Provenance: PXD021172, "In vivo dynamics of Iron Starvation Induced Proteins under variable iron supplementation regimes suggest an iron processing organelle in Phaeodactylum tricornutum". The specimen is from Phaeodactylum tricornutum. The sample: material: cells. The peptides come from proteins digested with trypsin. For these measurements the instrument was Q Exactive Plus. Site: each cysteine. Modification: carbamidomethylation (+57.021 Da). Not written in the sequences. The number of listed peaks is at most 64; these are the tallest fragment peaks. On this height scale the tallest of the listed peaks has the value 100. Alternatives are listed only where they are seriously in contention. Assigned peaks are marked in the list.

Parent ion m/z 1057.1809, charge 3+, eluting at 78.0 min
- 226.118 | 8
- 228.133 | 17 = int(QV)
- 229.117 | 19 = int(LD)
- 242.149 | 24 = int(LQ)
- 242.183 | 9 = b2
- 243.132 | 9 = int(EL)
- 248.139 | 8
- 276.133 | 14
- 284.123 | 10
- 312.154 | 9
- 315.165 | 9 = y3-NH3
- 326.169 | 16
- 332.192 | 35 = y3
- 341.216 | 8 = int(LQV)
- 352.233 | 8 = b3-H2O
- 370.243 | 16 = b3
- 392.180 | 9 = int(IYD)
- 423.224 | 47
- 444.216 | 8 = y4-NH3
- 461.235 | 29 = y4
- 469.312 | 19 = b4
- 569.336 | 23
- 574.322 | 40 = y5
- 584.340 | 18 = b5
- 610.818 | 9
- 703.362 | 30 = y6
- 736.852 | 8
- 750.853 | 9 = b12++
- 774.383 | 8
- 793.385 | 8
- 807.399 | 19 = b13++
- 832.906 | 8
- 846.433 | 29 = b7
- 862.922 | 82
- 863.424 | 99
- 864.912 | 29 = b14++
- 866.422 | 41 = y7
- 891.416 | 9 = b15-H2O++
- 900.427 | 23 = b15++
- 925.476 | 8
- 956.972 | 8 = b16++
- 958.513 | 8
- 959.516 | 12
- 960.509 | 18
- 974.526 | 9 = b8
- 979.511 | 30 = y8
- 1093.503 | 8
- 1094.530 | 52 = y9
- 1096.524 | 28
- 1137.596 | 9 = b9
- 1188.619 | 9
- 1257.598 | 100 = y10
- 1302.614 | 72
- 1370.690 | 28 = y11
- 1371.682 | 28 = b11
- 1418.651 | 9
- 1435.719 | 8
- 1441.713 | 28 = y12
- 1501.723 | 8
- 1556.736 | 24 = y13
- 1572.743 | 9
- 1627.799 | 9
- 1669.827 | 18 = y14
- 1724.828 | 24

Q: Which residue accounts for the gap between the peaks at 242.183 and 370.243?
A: It works out to 128.060, which fits glutamine (Q) (residue mass 128.059).

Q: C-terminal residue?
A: Lysine (K).

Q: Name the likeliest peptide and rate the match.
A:
- KLQVDFDKYM[+15.9949]SELDAIYDLYELENAK (prob. 99%)

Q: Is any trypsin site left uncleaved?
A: The missed-cleavage count is 2, with no cut after K1 and K8.

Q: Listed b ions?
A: b2, b3, b4, b5, b7, b8, b9, b11, b12, b13, b14, b15 and b16.